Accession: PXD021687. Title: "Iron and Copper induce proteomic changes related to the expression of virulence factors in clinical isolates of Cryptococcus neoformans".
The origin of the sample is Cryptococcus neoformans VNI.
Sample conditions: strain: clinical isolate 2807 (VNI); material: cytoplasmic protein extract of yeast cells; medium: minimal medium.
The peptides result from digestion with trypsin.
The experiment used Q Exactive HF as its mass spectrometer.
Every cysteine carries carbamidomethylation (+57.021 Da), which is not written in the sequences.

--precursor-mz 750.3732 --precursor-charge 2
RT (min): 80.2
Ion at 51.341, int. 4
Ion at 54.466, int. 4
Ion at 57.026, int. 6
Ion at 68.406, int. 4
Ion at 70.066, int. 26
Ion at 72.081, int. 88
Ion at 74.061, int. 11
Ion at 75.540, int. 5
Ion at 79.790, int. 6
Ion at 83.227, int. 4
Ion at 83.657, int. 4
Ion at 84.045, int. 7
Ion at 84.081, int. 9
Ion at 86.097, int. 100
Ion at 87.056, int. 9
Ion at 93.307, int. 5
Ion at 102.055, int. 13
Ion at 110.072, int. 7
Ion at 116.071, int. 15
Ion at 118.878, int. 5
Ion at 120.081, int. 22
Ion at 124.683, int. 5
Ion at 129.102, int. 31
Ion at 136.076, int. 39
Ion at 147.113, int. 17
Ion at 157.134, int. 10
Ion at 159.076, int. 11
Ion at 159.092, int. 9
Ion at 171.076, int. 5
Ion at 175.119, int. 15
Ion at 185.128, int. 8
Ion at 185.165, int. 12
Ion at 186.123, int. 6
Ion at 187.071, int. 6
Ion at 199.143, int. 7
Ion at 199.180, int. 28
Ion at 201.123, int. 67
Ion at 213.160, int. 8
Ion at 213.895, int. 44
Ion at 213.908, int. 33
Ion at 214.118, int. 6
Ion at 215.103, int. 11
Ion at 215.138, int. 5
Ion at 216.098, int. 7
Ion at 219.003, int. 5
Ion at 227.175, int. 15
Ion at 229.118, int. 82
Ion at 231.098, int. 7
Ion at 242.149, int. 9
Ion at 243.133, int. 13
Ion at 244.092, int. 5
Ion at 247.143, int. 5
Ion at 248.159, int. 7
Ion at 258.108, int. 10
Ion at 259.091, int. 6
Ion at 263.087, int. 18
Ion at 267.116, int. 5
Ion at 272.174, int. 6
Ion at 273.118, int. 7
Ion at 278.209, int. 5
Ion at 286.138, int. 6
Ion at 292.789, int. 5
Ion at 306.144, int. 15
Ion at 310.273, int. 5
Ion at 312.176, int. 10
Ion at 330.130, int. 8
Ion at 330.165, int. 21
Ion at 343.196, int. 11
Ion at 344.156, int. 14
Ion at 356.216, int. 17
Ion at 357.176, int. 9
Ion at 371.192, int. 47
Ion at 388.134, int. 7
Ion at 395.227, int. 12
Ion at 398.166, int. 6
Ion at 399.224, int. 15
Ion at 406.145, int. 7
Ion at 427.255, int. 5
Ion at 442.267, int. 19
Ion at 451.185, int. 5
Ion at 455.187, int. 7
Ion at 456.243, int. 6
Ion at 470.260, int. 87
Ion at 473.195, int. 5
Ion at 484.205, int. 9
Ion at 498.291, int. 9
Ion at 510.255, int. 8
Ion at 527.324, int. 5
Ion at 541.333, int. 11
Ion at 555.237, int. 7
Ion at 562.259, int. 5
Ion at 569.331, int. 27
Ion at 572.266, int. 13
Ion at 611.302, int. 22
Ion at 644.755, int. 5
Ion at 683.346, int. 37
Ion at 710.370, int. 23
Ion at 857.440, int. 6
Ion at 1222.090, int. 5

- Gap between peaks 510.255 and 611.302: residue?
  The difference is 101.047, which corresponds to threonine (T), residue mass 101.048.

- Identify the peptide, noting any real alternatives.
  VETGNAAFVTDFTK
Match probability: 0.99
Other contenders: none in contention

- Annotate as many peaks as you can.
  m/z 147.113: y1
m/z 248.159: y2
m/z 395.227: y3
m/z 510.255: y4
m/z 611.302: y5
m/z 710.370: y6
m/z 857.440: y7
m/z 229.118: b2
m/z 330.165: b3
m/z 572.266: b6
m/z 129.102: y1-H2O
m/z 484.205: b5-NH3
m/z 555.237: b6-NH3
m/z 201.123: a2
m/z 273.118: int TGN
m/z 344.156: int TGNA
m/z 72.081: V immonium
m/z 74.061: T immonium
m/z 84.045: E-H2O immonium
m/z 84.081: K-NH3 immonium
m/z 87.056: N immonium
m/z 102.055: E immonium
m/z 120.081: F immonium

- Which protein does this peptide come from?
  Dolichyl-diphosphooligosaccharide--protein glycosyltransferase subunit WBP1 (CNAG_04743, J9VVQ6), residues 277 to 290.

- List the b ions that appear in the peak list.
  b2, b3 and b6.